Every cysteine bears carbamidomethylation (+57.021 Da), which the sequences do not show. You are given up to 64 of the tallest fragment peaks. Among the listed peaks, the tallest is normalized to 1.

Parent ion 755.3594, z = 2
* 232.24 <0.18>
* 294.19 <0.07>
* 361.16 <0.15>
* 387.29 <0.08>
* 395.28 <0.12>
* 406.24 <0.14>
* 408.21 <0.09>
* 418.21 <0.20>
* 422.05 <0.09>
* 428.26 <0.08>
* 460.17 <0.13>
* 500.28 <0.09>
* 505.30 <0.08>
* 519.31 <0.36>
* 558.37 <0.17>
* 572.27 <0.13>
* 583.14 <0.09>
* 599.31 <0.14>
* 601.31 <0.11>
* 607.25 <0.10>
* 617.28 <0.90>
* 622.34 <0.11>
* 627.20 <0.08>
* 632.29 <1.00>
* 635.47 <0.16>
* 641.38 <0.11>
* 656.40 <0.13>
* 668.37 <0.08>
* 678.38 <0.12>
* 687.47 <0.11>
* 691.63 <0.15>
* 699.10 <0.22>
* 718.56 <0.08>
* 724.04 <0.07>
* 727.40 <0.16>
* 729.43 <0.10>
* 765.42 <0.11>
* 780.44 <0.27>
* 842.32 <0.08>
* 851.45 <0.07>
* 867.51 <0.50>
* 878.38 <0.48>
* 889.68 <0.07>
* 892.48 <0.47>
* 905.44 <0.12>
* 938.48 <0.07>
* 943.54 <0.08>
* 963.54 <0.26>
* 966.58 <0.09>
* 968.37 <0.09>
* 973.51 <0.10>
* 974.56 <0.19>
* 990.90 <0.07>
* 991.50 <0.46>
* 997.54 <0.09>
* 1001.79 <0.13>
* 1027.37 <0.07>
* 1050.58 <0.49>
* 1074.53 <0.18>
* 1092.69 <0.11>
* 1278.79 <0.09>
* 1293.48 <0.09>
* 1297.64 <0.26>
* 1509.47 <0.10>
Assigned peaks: y6 (632.29), y10 (1050.58), b8 (878.38), y8 (892.48), b9 (991.50), y5 (519.31), y9 (963.54), y12 (1297.64), y4 (418.21), y2 (232.24), b10-H2O (1074.53), y7-H2O (727.40), y3 (361.16), b4 (460.17), b7 (765.42), b9-H2O (973.51)
ID: DPSCSAFIITGEGR, almost certain, 99%
Molecular formula: C63H100N18O23S | Mass error: +7.5 ppm | Bond coverage: 10 of 13 | Species: Leishmania donovani

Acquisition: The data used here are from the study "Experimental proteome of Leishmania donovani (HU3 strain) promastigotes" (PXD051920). The sample was taken from Leishmania donovani. The proteins were cleaved with trypsin. Instrument of acquisition: LTQ Orbitrap Velos. Fragment masses are of low resolution, good to about 0.5 m/z.